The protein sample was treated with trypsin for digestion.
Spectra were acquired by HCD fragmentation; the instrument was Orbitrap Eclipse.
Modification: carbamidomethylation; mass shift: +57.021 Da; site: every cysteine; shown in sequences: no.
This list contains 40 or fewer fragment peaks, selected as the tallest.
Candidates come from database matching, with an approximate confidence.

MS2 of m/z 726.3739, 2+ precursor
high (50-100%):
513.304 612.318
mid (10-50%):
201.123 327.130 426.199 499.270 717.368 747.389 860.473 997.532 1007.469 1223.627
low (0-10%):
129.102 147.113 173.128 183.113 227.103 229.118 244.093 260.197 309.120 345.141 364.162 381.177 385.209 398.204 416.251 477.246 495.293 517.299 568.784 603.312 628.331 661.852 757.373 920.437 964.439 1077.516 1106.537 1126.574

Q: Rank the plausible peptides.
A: EVPEHITEEQLK, probability 99%

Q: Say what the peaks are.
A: 129.102: y1-H2O, 147.113: y1, 201.123: a2, 227.103: internal-PE, 229.118: b2, 260.197: y2, 364.162: internal-PEH, 477.246: internal-PEHI, 499.270: y8^2, 517.299: y4, 603.312: y10-H2O^2, 612.318: y10^2, 628.331: y5-H2O, 661.852: y11^2, 717.368: precursor-H2O^2, 747.389: y6, 860.473: y7, 997.532: y8, 1126.574: y9, 1223.627: y10
Likely co-fragmented peptide: GDATVSYEDPPTAK, charge 2, m/z 725.84; its peaks: 244.093: b3, 345.141: b4, 416.251: y4, 513.304: y5, 757.373: y7, 920.437: y8, 1007.469: y9, 1106.537: y10